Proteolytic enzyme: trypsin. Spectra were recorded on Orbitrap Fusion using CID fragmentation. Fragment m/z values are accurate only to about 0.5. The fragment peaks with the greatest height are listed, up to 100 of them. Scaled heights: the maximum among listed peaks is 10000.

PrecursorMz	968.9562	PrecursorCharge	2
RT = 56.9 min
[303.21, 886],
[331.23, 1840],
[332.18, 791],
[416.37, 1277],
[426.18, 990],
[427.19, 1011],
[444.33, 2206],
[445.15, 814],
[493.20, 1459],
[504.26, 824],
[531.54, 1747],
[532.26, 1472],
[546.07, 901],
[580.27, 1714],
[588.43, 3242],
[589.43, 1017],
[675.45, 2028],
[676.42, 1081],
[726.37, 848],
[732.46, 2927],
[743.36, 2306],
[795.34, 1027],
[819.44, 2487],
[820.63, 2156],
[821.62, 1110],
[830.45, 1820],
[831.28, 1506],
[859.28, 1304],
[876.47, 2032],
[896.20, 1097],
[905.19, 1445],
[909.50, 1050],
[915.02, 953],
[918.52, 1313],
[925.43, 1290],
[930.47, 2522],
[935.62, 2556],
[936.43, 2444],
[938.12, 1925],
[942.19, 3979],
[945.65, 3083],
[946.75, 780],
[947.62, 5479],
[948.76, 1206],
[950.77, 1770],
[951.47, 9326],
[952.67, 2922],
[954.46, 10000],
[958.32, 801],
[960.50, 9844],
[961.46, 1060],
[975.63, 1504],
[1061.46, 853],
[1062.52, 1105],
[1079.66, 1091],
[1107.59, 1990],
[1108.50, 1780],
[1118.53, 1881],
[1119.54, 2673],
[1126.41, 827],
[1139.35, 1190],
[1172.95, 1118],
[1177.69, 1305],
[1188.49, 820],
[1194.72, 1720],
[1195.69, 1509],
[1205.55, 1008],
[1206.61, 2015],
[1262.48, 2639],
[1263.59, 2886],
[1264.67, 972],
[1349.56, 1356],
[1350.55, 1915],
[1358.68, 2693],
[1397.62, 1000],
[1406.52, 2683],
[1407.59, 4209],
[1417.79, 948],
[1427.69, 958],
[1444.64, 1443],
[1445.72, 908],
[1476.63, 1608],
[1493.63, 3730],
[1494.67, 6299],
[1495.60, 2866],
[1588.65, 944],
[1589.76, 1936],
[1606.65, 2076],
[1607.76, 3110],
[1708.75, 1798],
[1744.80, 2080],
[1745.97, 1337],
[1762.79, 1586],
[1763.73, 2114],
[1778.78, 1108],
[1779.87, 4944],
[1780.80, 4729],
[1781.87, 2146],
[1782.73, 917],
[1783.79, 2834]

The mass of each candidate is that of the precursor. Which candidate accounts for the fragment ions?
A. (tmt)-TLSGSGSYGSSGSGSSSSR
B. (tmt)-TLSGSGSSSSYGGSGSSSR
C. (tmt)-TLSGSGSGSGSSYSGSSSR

Best fit: C
Series b and y, matched ions: 18 for A, 19 for B and 25 for C.

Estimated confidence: secure
Ion assignments:
303.21  a1
331.23  b1
416.37  a2
444.33  b2
445.15  b2+i
493.20  y5
531.54  y11^2 or b3
580.27  y6
588.43  b4
589.43  b4+i
675.45  b5 or y15^2
726.37  y7-NH3
732.46  b6
743.36  y7
819.44  b7
830.45  y8
876.47  b8
1061.46  y11
1107.59  b11
1118.53  y12
1188.49  y13-NH3
1194.72  b12
1195.69  b12+i
1205.55  y13
1262.48  y14
1349.56  y15
1406.52  y16
1444.64  b14
1445.72  b14+i
1476.63  y17-NH3
1493.63  y17
1588.65  b16 or y18-H2O
1606.65  y18
1744.80  b18-H2O
1745.97  b18-H2O+i
1762.79  b18
1763.73  b18+i